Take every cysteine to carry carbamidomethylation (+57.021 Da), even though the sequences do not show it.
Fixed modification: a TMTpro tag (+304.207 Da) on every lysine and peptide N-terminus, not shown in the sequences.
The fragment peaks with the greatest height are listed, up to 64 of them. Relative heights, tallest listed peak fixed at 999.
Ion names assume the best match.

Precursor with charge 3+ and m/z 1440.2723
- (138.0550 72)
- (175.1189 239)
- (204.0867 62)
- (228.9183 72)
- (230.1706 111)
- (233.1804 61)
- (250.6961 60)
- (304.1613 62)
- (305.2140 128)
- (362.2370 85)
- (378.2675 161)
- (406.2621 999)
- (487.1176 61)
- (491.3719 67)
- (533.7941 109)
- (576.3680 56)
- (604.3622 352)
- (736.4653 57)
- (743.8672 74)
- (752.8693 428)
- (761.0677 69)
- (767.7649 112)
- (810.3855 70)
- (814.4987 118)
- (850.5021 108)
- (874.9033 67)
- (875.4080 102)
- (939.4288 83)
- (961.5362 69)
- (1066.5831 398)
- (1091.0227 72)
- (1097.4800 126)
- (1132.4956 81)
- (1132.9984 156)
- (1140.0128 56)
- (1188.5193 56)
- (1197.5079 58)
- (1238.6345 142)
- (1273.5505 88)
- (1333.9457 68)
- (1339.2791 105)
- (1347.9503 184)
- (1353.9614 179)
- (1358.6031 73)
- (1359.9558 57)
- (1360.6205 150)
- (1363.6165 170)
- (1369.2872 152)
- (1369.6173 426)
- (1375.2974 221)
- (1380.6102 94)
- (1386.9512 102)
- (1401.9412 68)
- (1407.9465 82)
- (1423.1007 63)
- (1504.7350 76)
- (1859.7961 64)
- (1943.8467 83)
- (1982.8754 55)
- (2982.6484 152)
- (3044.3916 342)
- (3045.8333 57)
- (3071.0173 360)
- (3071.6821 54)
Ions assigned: b1 = 406.26 | y10 2+ = 752.87 | y6 = 1066.58 | b3 = 604.36 | y1 = 175.12 | a1 = 378.27 | y17 2+ isotope = 1133.00 | y8 = 1238.63 | cleaved tag = 305.21 | b5 = 814.50 | y6 2+ = 533.79 | y4 = 850.50 | y12 2+ isotope = 875.41 | y13 2+ = 939.43 | y17 2+ = 1132.50 | y10 = 1504.74 | y10-H2O 2+ = 743.87 | y11 2+ = 810.39 | b6 = 961.54 | y12 2+ = 874.90 | y2 = 304.16 | y3 = 736.47 | a3 = 576.37
Ranked matches:
#1 TPTPLM[Oxidation]ANDS[Phospho]TETS[Phospho]EAGEEEEDHEGDSENKER (35%)
#2 TPTPLM[Oxidation]ANDS[Phospho]T[Phospho]ETSEAGEEEEDHEGDSENKER (20%)
#3 TPTPLM[Oxidation]ANDS[Phospho]TET[Phospho]SEAGEEEEDHEGDSENKER (20%)
#4 TPTPLM[Oxidation]ANDST[Phospho]ETS[Phospho]EAGEEEEDHEGDSENKER (5%)
#5 anything else (20%)
Precursor neutral mass: 4317.795 Da

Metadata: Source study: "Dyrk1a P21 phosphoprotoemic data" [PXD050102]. Origin (species): Mus musculus. Conditions of this sample: material: whole brain; time: postnatal day 21; extract: phosphopeptide immunoaffinity enrichment. The proteins were cleaved with trypsin. Fragmentation by HCD; spectra measured on Orbitrap Fusion.